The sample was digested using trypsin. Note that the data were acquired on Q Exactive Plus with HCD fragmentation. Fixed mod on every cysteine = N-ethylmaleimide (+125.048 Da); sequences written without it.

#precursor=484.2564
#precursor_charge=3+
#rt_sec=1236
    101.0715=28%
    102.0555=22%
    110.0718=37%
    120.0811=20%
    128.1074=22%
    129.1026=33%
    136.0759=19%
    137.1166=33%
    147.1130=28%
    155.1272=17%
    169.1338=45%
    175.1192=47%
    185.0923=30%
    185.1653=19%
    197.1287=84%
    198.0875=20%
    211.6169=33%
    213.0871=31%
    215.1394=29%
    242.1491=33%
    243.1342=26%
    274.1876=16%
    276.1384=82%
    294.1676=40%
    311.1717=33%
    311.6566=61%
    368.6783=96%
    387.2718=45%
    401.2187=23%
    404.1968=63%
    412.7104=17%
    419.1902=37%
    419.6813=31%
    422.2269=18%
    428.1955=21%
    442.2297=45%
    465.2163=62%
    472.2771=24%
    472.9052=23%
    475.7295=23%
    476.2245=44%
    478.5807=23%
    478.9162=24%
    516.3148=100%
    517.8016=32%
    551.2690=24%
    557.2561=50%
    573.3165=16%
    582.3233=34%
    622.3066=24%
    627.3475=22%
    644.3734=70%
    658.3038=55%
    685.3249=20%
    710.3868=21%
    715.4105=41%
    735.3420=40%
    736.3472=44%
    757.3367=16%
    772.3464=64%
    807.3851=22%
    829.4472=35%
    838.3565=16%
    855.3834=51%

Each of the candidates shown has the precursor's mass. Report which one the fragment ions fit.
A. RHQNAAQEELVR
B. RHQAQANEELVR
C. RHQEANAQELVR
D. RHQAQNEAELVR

C, namely RHQEANAQELVR.

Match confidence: firm, 99%
Explained peaks:
101.0715 Q immonium
102.0555 E immonium
110.0718 H immonium
175.1192 y_1
211.6169 b_3 2+
215.1394 int EL-CO
243.1342 int EL
274.1876 y_2
276.1384 b_4 2+
294.1676 b_2
311.6566 b_5 2+
368.6783 b_6 2+
387.2718 y_3
404.1968 b_7 2+
422.2269 b_3
442.2297 int AQEL
478.5807 p-NH3 3+
478.9162 p-NH3 3+ 13C
516.3148 y_4
551.2690 b_4
622.3066 b_5
627.3475 y_5-NH3
644.3734 y_5
715.4105 y_6
736.3472 b_6
807.3851 b_7
829.4472 y_7